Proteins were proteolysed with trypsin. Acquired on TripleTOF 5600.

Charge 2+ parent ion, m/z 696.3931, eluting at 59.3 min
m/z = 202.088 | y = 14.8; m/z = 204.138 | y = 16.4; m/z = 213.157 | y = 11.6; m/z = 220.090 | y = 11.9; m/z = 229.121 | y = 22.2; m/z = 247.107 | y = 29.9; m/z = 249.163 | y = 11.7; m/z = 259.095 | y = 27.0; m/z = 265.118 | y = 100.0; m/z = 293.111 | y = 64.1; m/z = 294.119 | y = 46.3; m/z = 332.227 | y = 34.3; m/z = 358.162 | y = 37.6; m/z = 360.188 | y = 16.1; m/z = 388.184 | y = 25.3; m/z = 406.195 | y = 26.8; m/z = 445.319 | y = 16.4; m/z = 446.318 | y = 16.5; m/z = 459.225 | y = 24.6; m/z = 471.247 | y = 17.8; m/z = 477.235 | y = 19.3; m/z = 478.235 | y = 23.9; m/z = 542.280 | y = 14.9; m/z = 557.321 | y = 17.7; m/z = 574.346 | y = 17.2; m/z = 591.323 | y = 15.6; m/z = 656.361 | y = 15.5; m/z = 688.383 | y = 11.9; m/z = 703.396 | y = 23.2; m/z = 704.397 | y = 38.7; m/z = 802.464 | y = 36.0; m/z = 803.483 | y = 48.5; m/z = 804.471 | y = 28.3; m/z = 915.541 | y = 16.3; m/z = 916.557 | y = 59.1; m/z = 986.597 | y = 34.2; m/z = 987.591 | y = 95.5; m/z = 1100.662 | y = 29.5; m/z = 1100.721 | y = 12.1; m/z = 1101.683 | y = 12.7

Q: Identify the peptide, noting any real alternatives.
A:
#1 EYIALVEELKGK (99%)

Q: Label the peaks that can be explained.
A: 204.14 is y2 | 213.16 is internal LV | 265.12 is a2 | 293.11 is b2 | 332.23 is y3 | 358.16 is internal VEE | 388.18 is b3-H2O | 406.20 is b3 | 445.32 is y4 | 459.23 is b4-H2O | 477.24 is b4 | 557.32 is y5-NH3 | 574.35 is y5 | 703.40 is y6 | 802.46 is y7 | 915.54 is y8 | 986.60 is y9

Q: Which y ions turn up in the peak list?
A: y2, y3, y4, y5, y6, y7, y8 and y9.

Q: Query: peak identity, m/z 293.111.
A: The peak at m/z 293.111 is b2: the first 2 residues (EY), charge 1+.

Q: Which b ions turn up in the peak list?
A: b2, b3 and b4.